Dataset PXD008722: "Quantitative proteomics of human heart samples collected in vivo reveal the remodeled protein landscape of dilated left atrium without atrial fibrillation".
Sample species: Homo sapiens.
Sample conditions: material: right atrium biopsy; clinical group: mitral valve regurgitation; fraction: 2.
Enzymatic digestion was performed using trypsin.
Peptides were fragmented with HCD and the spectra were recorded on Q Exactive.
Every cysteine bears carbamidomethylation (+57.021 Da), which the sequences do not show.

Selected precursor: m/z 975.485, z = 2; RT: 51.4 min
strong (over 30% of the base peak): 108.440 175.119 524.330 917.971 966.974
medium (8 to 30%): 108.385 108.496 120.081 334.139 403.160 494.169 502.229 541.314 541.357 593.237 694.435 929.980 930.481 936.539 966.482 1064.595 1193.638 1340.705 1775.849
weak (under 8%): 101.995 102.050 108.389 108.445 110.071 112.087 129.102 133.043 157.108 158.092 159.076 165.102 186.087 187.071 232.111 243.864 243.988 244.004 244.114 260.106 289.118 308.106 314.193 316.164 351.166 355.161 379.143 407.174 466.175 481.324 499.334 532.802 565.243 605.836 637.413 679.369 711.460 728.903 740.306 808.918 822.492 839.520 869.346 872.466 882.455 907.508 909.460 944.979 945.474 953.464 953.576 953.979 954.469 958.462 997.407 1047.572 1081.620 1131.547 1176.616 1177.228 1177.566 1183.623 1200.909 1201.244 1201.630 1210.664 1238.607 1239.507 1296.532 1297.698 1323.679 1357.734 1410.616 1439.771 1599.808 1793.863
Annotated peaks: 917.97 = y15++, 175.12 = y1, 966.97 = precursor-NH3++, 524.33 = y4-NH3, 541.31 = y9++, 1340.71 = y11-NH3, 120.08 = immonium F, 494.17 = b4, 1193.64 = y10-NH3, 334.14 = b3, 966.48 = precursor-H2O++, 1064.60 = y9-NH3, 694.44 = y6-NH3, 936.54 = y8-NH3, 541.36 = y4, 1775.85 = b15, 593.24 = b5, 112.09 = immonium R-NH3, 133.04 = immonium C(cam), 882.46 = y14++, 1439.77 = y12-NH3, 808.92 = y13++, 728.90 = y12++, 187.07 = b2, 822.49 = y7-NH3, 679.37 = y11++, 1081.62 = y9, 711.46 = y6, 308.11 = int. FC, 909.46 = y15-NH3++, 1357.73 = y11, 407.17 = int. FCV, 260.11 = int. CV, 740.31 = b6, 232.11 = int. CV-CO, 869.35 = b7, 532.80 = y9-NH3++, 637.41 = y5-NH3, 466.18 = a4, 379.14 = int. AFC, 605.84 = y10++, 314.19 = y2-NH3, 158.09 = y1-NH3, 1599.81 = y13-NH3, 1210.66 = y10, 839.52 = y7, 565.24 = a5, 157.11 = y1-H2O, 186.09 = int. QG, 159.08 = a2, 1296.53 = b11, 1239.51 = b10, 997.41 = b8
Assignment: DAFCVFEQNQGLPLRR
Estimated confidence: very high
Could also be: none in contention
Formula: C85H132N26O25S; Explained intensity: 69%; Bond coverage: 13 of 15; Protein: Amine oxidase [copper-containing] 3 (AOC3, Q16853); Position in protein: 427-442; Order not fixed by the main ion series: P13-R15